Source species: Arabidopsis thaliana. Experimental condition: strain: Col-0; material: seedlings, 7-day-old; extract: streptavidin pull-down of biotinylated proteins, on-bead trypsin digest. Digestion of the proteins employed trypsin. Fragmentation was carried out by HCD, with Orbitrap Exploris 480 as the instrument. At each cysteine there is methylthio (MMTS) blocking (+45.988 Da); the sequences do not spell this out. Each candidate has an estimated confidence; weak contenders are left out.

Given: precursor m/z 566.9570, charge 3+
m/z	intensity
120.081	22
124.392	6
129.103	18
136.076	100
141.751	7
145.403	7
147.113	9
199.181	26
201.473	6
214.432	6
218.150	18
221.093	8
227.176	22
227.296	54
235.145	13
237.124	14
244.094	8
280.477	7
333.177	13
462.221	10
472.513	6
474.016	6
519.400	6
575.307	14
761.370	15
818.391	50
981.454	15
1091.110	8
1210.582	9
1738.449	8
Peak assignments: y1-H2O 129.103, imm(Y) 136.076, y1 147.113, a2 199.181, y2 218.150, internal YG 221.093, b2 227.176, internal GGE 244.094, y3 333.177, y4 462.221, y5 575.307, y7 761.370, y8 818.391, y9 981.454
Best hit: ILVYGATYGGELEDAK, 99%
Modified residues: none; Chemical formula: C77H119N17O26; Theoretical neutral mass: 1697.8512 Da; Error: -1.2 ppm; Explained intensity: 64%; Precursor neutral mass: 1697.849 Da